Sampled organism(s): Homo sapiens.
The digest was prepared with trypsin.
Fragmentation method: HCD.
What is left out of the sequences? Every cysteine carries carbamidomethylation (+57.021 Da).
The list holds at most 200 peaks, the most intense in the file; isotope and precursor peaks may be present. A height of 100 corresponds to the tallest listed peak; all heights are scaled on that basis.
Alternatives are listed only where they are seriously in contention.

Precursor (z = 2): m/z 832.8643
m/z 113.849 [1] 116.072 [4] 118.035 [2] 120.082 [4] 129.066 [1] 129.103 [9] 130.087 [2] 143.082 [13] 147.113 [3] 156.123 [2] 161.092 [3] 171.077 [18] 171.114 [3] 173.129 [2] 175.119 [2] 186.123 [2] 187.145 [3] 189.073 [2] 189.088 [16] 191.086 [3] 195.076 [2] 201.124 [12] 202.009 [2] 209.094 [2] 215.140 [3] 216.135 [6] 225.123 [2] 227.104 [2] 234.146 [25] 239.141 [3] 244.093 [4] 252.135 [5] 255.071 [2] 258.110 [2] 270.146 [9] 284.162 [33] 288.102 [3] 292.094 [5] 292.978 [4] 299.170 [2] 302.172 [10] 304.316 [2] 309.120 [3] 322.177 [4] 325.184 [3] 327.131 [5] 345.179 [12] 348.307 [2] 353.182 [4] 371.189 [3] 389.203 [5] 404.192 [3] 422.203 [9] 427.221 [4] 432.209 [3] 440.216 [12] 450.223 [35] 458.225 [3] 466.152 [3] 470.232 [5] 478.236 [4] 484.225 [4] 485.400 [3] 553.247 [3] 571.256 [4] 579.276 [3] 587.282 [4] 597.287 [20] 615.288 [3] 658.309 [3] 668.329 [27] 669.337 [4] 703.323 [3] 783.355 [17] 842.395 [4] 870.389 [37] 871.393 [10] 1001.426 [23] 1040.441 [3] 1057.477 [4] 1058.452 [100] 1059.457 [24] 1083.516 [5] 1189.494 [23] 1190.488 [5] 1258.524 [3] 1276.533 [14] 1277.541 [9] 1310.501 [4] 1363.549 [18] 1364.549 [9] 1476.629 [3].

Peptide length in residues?
Residues: 16.

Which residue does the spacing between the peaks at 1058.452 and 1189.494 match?
The gap amounts to 131.042; the matching residue is methionine (M) at residue mass 131.040.

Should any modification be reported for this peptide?
Yes, the peptide bears deamidation on Q14.

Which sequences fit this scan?
STLSSMGMSDAFSQ(+0.98)SK
Estimated confidence: very high, 99%
Close rivals: -

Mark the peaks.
{"147.113": "y1 +K", "234.146": "y2 +S", "450.223": "y4 +SQ(+0.98)", "597.287": "y5 +F", "668.329": "y6 +A", "783.355": "y7 +D", "870.389": "y8 +S", "1001.426": "y9 +M", "1058.452": "y10 +G", "1189.494": "y11 +M", "1276.533": "y12 +S", "1363.549": "y13 +S", "1476.629": "y14 +L", "189.088": "b2 +ST", "302.172": "b3 +L", "389.203": "b4 +S", "129.103": "y1-H2O", "130.087": "y1-NH3", "216.135": "y2-H2O", "345.179": "y3-H2O", "432.209": "y4-H2O", "579.276": "y5-H2O", "1040.441": "y10-H2O", "1258.524": "y12-H2O", "171.077": "b2-H2O", "284.162": "b3-H2O", "371.189": "b4-H2O", "458.225": "b5-H2O", "161.092": "a2", "173.129": "internal-LS-CO", "187.145": "internal-TL-CO", "201.124": "internal-LS", "215.140": "internal-TL", "120.082": "imm. F", "669.337": "y6 iso1", "871.393": "y8 iso1", "1059.457": "y10 iso1", "1190.488": "y11 iso1", "1277.541": "y12 iso1", "1364.549": "y13 iso1"}

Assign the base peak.
m/z 1058.452 is labelled y10, which refers to the last 10 residues (GMSDAFSQSK), charge 1+.